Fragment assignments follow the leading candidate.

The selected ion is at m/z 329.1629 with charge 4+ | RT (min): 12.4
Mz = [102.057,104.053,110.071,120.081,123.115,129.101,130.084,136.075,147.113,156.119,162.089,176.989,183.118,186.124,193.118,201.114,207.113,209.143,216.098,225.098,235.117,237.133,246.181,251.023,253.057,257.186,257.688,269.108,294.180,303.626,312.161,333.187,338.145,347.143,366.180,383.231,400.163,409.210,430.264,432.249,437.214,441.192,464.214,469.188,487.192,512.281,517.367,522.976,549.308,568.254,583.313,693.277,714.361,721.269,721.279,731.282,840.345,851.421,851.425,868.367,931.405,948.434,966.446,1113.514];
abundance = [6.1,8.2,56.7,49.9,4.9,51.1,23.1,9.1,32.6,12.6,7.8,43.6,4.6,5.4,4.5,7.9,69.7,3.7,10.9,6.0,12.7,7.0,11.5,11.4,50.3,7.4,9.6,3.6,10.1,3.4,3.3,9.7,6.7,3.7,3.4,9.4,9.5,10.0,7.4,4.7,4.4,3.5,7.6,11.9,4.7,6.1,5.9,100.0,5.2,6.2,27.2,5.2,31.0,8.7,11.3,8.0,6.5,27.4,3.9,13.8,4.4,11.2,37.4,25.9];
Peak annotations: 147.11 is y1, 246.18 is y2, 512.28 is y4, 583.31 is y5, 714.36 is y6, 851.42 is y7, 966.45 is y8, 1113.51 is y9, 931.41 is b8, 129.10 is y1-H2O, 130.08 is y1-NH3, 948.43 is y8-H2O, 338.15 is int AEH, 366.18 is int EHV, 400.16 is int FDH, 437.21 is int AEHV, 469.19 is int HMAE, 487.19 is int SFDH, 102.06 is imm. E, 104.05 is imm. M, 110.07 is imm. H, 120.08 is imm. F
What it could be:
- LSFDHMAEHVK, probability 99%
Modified residues: none
Chemical formula: C58H88N16O17S
Calculated mass: 1312.6234 Da
Bonds covered: 9 of 10
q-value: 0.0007
Residues the ladder does not order: L1-S2

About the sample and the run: Proteins were digested with trypsin.